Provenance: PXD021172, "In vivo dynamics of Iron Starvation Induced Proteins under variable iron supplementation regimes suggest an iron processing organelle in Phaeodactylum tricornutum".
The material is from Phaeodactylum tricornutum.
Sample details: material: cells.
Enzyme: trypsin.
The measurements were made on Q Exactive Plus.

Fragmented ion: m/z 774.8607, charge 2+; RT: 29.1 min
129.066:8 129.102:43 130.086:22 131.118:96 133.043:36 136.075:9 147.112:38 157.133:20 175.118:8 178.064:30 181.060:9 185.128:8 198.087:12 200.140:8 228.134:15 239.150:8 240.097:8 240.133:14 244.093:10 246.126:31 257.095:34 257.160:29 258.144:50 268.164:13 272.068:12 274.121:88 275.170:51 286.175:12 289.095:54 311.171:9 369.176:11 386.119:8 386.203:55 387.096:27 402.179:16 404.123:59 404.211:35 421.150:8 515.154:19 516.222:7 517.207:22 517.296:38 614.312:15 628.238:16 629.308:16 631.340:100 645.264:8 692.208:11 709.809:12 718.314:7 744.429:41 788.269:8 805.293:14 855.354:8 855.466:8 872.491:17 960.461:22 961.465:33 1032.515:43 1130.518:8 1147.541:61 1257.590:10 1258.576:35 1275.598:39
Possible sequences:
* IC[Carbamidomethyl]QDC[Carbamidomethyl]QINLEQK, 0.99
Mods: carbamidomethylation on C2 and carbamidomethylation on C5 | Molecular formula: C62H105N19O23S2 | Calculated mass: 1547.7072 Da | Precursor mass error: -0.2 ppm | Matched intensity: 69% | Backbone bonds with an ion: 11 of 11 | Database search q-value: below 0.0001 | Organism: Phaeodactylum tricornutum | Measured neutral mass: 1547.707 Da | Order taken from the database: none
Identified fragments:
| m/z | ion |
|---|---|
| 129.102 | y1-18 |
| 130.086 | y1-17 |
| 133.043 | imm(C(cam)) |
| 147.112 | y1 |
| 200.140 | internal-IN-28 |
| 228.134 | internal-IN |
| 244.093 | internal-QD |
| 246.126 | a2 |
| 257.160 | y2-18 |
| 258.144 | y2-17 |
| 274.121 | b2 |
| 275.170 | y2 |
| 289.095 | internal-C[Carbamidomethyl]Q |
| 386.203 | y3-18 |
| 402.179 | b3 |
| 404.123 | internal-C[Carbamidomethyl]QD |
| 404.211 | y3 |
| 516.222 | internal-C[Carbamidomethyl]QIN |
| 517.207 | b4 |
| 517.296 | y4 |
| 614.312 | y5-17 |
| 631.340 | y5 |
| 709.809 | y11-17^2 |
| 718.314 | y11^2 |
| 744.429 | y6 |
| 788.269 | b6-17 |
| 805.293 | b6 |
| 872.491 | y7 |
| 1032.515 | y8 |
| 1130.518 | y9-17 |
| 1147.541 | y9 |
| 1257.590 | y10-18 |
| 1258.576 | y10-17 |
| 1275.598 | y10 |